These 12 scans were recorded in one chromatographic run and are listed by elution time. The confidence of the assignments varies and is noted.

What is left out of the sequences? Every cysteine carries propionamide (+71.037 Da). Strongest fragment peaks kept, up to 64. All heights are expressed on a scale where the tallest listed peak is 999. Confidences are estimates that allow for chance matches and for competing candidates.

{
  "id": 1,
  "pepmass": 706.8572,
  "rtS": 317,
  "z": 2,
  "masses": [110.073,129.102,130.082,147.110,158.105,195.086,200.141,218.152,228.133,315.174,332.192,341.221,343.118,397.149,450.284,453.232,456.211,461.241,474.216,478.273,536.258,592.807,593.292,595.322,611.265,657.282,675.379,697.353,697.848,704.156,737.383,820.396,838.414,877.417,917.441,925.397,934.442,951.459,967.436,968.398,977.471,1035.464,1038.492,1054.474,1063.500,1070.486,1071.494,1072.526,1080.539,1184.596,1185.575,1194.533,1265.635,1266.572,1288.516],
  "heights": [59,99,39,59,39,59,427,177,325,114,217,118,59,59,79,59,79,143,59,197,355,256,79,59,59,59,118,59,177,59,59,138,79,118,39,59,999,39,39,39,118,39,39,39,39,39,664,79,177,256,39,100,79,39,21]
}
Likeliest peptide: unassigned

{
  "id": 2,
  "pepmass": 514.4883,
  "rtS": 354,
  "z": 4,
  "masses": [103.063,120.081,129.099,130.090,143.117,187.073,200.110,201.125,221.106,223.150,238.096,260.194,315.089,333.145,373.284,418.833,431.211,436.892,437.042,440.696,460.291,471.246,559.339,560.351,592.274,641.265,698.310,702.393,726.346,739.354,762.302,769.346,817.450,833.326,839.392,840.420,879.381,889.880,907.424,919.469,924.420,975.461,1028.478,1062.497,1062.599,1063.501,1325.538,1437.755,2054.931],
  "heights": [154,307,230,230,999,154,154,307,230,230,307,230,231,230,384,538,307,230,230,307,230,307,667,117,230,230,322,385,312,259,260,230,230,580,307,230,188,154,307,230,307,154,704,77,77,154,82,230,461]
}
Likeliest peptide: no peptide assigned

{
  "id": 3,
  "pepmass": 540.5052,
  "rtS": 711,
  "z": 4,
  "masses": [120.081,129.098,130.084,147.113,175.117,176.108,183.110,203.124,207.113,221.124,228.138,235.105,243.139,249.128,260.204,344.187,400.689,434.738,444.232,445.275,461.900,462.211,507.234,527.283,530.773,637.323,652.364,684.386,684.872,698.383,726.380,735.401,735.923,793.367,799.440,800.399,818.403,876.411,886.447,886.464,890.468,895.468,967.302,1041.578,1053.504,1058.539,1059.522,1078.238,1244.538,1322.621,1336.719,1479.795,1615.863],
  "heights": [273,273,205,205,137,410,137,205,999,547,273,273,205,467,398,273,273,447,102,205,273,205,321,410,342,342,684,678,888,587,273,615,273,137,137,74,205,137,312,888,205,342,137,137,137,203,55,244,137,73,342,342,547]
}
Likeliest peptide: unassigned

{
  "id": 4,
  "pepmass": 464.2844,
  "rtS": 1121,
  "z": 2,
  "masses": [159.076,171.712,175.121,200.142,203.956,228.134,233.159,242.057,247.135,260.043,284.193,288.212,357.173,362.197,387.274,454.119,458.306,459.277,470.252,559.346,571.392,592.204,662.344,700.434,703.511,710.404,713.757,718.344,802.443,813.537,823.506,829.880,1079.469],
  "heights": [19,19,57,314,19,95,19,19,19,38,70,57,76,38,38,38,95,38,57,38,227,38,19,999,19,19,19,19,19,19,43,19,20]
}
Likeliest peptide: NIELAVIR, 99%
Precursor mass error: -0.7 ppm
Protein match: Proteasome subunit alpha type (psma8, A0A8P4KKV2)
Stretches of unproven order: N1-I2, V6-I7
Fragment annotation: 175.12 is y1, 387.27 is y3, 458.31 is y4, 571.39 is y5, 700.43 is y6, 228.13 is b2, 357.17 is b3, 470.25 is b4, 200.14 is a2

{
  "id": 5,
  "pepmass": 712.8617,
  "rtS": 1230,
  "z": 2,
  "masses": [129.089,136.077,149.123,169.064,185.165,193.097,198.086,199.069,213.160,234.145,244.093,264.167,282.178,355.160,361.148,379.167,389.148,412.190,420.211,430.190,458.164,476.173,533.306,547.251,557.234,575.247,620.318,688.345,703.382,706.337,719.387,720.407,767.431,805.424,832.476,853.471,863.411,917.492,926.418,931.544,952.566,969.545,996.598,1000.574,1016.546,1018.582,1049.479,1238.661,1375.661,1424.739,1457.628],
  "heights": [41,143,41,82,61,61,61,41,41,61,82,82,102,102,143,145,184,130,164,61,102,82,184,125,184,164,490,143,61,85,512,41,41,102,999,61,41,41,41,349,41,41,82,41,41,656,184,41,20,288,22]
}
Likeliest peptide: EGGYSVIVSIGESK, 90%
Precursor mass error: -7.5 ppm
Protein match: Alpha-2-macroglobulin (LOC127362165, A0A8P4G730)
Stretches of unproven order: E1-G2, S9-I10, G11-E12, S13-K14
Fragment annotation: 234.15 is y2, 420.21 is y4, 620.32 is y6, 719.39 is y7, 832.48 is y8, 931.54 is y9, 1018.58 is y10, 1238.66 is y12, 244.09 is b3, 706.34 is b7, 805.42 is b8, 1000.57 is y10-H2O, 169.06 is b2-H2O, 389.15 is b4-H2O, 476.17 is b5-H2O, 575.25 is b6-H2O, 185.17 is int(VI-CO), 213.16 is int(VI), 136.08 is immonium Y

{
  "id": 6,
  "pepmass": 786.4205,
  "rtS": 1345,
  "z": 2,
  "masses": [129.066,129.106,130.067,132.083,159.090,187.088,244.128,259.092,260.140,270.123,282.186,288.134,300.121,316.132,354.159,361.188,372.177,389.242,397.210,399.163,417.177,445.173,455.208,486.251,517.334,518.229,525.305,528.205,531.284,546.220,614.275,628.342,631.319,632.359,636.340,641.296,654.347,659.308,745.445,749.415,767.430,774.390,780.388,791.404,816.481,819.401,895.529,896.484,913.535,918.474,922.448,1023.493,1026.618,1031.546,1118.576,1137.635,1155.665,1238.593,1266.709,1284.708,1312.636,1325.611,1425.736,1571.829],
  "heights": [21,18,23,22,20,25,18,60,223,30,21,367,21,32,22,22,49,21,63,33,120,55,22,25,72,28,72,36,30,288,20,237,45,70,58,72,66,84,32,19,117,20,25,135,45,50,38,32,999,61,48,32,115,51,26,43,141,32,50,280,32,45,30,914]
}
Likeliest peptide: TWEEIPALDKELK, 99%
Precursor mass error: +1.4 ppm
Protein match: Maltose/maltodextrin-binding periplasmic protein (malE, P0AEX9)
Stretches of unproven order: T1-W2
Fragment annotation: 389.24 is y3, 517.33 is y4, 632.36 is y5, 745.45 is y6, 816.48 is y7, 913.54 is y8, 1026.62 is y9, 1155.67 is y10, 1284.71 is y11, 288.13 is b2, 417.18 is b3, 546.22 is b4, 659.31 is b5, 1312.64 is b11, 1425.74 is b12, 895.53 is y8-H2O, 1266.71 is y11-H2O, 270.12 is b2-H2O, 399.16 is b3-H2O, 528.21 is b4-H2O, 641.30 is b5-H2O, 260.14 is a2, 518.23 is a4, 1571.83 is precursor, 244.13 is int(DK), 259.09 is int(EE), 316.13 is int(WE), 372.18 is int(EEI), 397.21 is int(PALD), 445.17 is int(WEE), 525.31 is int(PALDK), 654.35 is int(PALDKE), 159.09 is immonium W

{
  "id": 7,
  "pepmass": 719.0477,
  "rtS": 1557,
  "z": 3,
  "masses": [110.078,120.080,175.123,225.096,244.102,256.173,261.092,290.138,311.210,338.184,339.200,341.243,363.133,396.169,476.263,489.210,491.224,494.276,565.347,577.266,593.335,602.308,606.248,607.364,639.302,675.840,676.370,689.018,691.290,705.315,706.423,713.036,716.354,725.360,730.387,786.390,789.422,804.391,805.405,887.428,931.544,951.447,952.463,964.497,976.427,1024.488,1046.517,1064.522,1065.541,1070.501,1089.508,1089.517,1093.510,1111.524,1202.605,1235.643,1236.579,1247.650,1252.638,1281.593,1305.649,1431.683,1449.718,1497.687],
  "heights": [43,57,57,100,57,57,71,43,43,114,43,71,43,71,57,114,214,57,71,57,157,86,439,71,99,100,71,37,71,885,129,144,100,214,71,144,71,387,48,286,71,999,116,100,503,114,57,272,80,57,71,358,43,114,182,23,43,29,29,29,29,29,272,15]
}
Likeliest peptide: VGVISHIPAGISHTFSFTER, 90%
Precursor mass error: -0.4 ppm
Protein match: Fucose binding lectin (B5AXH0)
Stretches of unproven order: V1-H6, P8-G10, S16-R20
Fragment annotation: 639.30 is y5, 786.39 is y6, 887.43 is y7, 1024.49 is y8, 1111.52 is y9, 1449.72 is y13, 725.36 is y13^2, 593.34 is b6, 706.42 is b7, 931.54 is b10, 1093.51 is y9-H2O, 1431.68 is y13-H2O, 716.35 is y13-H2O^2, 676.37 is b14-H2O^2, 565.35 is a6, 713.04 is precursor-H2O^3, 338.18 is int(ISH), 120.08 is immonium F

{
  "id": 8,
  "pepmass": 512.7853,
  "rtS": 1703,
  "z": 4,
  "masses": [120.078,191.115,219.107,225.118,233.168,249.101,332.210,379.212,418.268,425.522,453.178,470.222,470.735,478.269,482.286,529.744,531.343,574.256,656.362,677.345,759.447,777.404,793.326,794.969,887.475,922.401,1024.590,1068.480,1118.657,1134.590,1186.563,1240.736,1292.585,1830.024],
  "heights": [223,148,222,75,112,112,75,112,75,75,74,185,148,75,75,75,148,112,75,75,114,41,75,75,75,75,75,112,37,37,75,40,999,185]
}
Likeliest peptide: AFLQHVLSQHQDLLSAIK, 90%
Precursor mass error: -4.6 ppm
Protein match: ATP synthase subunit alpha (LOC127376068, A0A8C4HGE2)
Stretches of unproven order: A1-F2, L3-Q9, H10-Q11, D12-L13, S15-K18
Fragment annotation: 418.27 is y4, 531.34 is y5, 759.45 is y7, 1024.59 is y9, 1830.02 is y16, 191.12 is a2, 379.21 is int(LQH), 120.08 is immonium F

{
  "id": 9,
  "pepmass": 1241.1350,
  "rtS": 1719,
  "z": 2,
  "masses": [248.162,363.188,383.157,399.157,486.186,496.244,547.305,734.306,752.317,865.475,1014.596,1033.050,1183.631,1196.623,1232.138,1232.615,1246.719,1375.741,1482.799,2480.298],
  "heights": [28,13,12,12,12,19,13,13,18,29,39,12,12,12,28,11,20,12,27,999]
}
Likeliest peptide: DATESFTPGTVEYRPVAIALDTK, 90%
Precursor mass error: +4.8 ppm
Stretches of unproven order: A2-E4, S5-T7, P8-V11, Y13-I18, A19-L20, T22-K23
Fragment annotation: 248.16 is y2, 363.19 is y3, 547.31 is y5, 1246.72 is y11, 1375.74 is y12, 865.48 is y16^2, 1033.05 is y19^2, 1183.63 is y22^2, 752.32 is b7, 399.16 is b4-H2O, 486.19 is b5-H2O, 734.31 is b7-H2O, 1232.14 is precursor-H2O^2, 1232.62 is precursor-NH3^2

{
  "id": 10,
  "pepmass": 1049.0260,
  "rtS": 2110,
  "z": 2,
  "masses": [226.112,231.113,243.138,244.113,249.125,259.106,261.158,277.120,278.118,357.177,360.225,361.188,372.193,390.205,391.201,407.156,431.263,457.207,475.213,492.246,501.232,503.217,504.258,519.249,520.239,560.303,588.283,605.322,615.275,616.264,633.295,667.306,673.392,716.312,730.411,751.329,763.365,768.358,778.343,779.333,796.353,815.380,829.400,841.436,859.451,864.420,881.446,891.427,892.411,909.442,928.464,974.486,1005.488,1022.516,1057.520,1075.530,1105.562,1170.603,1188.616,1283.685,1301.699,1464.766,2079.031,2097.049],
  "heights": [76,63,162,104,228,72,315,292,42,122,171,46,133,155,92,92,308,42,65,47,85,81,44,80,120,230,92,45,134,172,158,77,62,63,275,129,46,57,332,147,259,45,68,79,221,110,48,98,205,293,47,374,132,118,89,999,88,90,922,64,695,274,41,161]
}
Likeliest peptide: EFLENYLLTDEGLEAVNK, 99%
Precursor mass error: +2.9 ppm
Protein match: Maltose/maltodextrin-binding periplasmic protein (malE, P0AEX9)
Stretches of unproven order: E1-F2, N17-K18
Fragment annotation: 261.16 is y2, 360.23 is y3, 431.26 is y4, 560.30 is y5, 673.39 is y6, 730.41 is y7, 859.45 is y8, 974.49 is y9, 1075.53 is y10, 1188.62 is y11, 1301.70 is y12, 1464.77 is y13, 277.12 is b2, 390.21 is b3, 519.25 is b4, 633.30 is b5, 796.35 is b6, 909.44 is b7, 1022.52 is b8, 841.44 is y8-H2O, 1057.52 is y10-H2O, 1170.60 is y11-H2O, 1283.69 is y12-H2O, 259.11 is b2-H2O, 372.19 is b3-H2O, 501.23 is b4-H2O, 615.28 is b5-H2O, 616.26 is b5-NH3, 778.34 is b6-H2O, 779.33 is b6-NH3, 891.43 is b7-H2O, 892.41 is b7-NH3, 1005.49 is b8-NH3, 1105.56 is b9-H2O, 249.13 is a2, 768.36 is a6, 881.45 is a7, 2097.05 is precursor, 357.18 is int(LEN), 391.20 is int(NYL), 407.16 is int(ENY), 520.24 is int(LENY)

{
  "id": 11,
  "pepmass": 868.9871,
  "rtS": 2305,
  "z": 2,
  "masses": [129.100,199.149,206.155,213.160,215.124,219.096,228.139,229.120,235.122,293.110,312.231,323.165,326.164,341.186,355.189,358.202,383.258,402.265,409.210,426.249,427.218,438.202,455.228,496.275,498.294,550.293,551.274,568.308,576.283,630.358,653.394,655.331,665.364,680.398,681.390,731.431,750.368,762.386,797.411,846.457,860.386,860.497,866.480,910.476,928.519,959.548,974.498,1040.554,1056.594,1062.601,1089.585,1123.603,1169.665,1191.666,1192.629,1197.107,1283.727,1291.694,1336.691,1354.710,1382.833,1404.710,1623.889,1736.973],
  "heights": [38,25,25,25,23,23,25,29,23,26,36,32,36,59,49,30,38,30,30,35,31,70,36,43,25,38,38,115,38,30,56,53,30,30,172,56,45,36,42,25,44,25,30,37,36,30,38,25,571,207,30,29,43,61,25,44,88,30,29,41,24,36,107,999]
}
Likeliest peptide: IPGSVNIPLDTVEAALK, 90%
Precursor mass error: -7.1 ppm
Protein match: Rhodanese domain-containing protein (tstd1, A0A8P4GGM2)
Stretches of unproven order: P2-V5, T11-E13, A14-K17
Fragment annotation: 402.27 is y4, 731.43 is y7, 846.46 is y8, 959.55 is y9, 1056.59 is y10, 1169.67 is y11, 1283.73 is y12, 1623.89 is y16, 568.31 is b6, 681.39 is b7, 550.29 is b6-H2O, 551.27 is b6-NH3, 1089.59 is b11-H2O, 653.39 is a7, 860.50 is precursor-NH3^2, 1736.97 is precursor, 427.22 is int(PLDT), 455.23 is int(PGSVN), 655.33 is int(PLDTVE)

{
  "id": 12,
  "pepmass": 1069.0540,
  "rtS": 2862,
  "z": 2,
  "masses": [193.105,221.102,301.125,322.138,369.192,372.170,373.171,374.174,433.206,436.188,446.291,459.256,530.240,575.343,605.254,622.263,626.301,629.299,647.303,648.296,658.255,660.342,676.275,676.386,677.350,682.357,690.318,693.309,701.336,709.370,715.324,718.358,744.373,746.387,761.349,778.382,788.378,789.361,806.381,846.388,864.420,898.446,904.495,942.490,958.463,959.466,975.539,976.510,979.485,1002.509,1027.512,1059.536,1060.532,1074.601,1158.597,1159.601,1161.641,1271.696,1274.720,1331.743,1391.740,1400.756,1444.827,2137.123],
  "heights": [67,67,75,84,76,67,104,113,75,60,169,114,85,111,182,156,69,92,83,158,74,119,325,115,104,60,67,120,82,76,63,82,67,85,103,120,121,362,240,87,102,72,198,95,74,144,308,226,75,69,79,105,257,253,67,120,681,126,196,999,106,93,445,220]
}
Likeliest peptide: GYTNWAIGLSVADLTESIVK, 90%
Precursor mass error: -7.9 ppm
Protein match: L-lactate dehydrogenase (ldhba, A0A8C4EDN5)
Stretches of unproven order: G1-T3, D13-L14, S17-K20
Fragment annotation: 446.29 is y4, 575.34 is y5, 676.39 is y6, 904.50 is y8, 975.54 is y9, 1074.60 is y10, 1161.64 is y11, 1274.72 is y12, 1331.74 is y13, 1444.83 is y14, 322.14 is b3, 436.19 is b4, 622.26 is b5, 693.31 is b6, 806.38 is b7, 676.28 is b6-NH3, 788.38 is b7-H2O, 789.36 is b7-NH3, 846.39 is b8-NH3, 958.46 is b9-H2O, 959.47 is b9-NH3, 1060.53 is precursor-NH3^2, 2137.12 is precursor, 372.17 is int(NWA), 373.17 is int(SVAD)

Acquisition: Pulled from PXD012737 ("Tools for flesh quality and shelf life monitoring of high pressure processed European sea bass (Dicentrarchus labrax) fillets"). Sample from Dicentrarchus labrax. The study tests how high pressure processing (600 MPa, 25 °C, 5 min) affects the quality and shelf life of European sea bass fillets stored at 2 °C, compared with unprocessed control fillets. Label-free SWATH-MS proteomics was run on pooled myofibrillar and sarcoplasmic protein extracts from control and processed fillets after short-term and long-term storage. Sample details: run type: pooled QC. Cleaved with trypsin. Spectrometer: TripleTOF 5600.